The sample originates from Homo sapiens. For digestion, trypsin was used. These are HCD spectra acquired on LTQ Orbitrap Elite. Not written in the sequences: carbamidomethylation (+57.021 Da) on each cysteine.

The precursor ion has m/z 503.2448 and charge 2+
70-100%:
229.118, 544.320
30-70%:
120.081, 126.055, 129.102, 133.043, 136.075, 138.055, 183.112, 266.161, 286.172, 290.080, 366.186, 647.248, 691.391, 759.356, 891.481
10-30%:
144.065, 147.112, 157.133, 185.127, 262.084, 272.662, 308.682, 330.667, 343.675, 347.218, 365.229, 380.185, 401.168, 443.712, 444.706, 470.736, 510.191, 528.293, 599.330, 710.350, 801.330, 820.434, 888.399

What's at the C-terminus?
Valine (V)

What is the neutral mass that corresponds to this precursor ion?
From (m/z − 1.00728) × 2 we get 1004.475 Da.

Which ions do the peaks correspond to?
immonium C(cam) 133.043; immonium Y 136.075; y2-H2O 229.118; b2 266.161; b3-H2O 347.218; b3 365.229; b6(2+) 380.185; b7(2+) 444.706; b4 528.293; b5 599.330; b6 759.356; b7 888.399

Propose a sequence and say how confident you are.
HKVYACEV
Confidence in the match: very high

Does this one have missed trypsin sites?
Total missed: 1 (after K2).

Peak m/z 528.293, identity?
The ion observed at m/z 528.293 is b4. It represents the first 4 residues (HKVY), charge 1+.

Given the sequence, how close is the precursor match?
The mass error is +0.1 ppm, as the calculated m/z is 503.2448.

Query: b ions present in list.
b2, b3, b4, b5, b6 and b7.